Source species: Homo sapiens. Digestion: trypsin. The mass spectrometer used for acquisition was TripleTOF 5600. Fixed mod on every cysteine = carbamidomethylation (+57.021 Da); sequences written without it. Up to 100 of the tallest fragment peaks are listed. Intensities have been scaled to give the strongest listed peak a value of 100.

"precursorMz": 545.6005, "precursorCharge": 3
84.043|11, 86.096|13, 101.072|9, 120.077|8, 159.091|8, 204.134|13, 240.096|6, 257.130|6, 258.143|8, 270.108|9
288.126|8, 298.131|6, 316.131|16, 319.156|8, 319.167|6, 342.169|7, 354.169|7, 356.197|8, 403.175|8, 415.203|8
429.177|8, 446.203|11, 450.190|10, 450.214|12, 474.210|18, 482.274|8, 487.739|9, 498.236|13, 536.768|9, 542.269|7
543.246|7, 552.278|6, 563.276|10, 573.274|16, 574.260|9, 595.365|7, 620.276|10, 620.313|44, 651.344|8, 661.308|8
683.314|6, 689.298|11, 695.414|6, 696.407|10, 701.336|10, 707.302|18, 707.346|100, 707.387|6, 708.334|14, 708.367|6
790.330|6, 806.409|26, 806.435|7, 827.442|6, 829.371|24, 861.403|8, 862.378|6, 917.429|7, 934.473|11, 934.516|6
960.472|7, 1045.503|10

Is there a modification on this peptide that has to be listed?
No modifications to list.

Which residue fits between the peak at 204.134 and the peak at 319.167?
gap=115.033; residue=aspartate (D); residue mass=115.027

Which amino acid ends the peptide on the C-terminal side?
K (lysine).

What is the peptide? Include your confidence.
ASEWVQQVSGLMDGK
Confidence in the match: 99%

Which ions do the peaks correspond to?
204.134 = y2+; 319.167 = y3+; 563.276 = y5+; 620.313 = y6+; 707.346 = y7+; 354.169 = y7++; 806.409 = y8+; 934.473 = y9+; 288.126 = b3+; 474.210 = b4+; 573.274 = b5+; 701.336 = b6+; 829.371 = b7+; 917.429 = y9-NH3+; 1045.503 = y10-NH3+; 270.108 = b3-H2O+; 683.314 = b6-H2O+; 446.203 = a4+; 316.131 = EW internal; 356.197 = VQQ internal; 415.203 = EWV internal; 86.096 = immonium L/I; 101.072 = immonium Q; 159.091 = immonium W

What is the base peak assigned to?
m/z 707.346 is assigned as y7+, that is, the last 7 residues (SGLMDGK), charge 1+.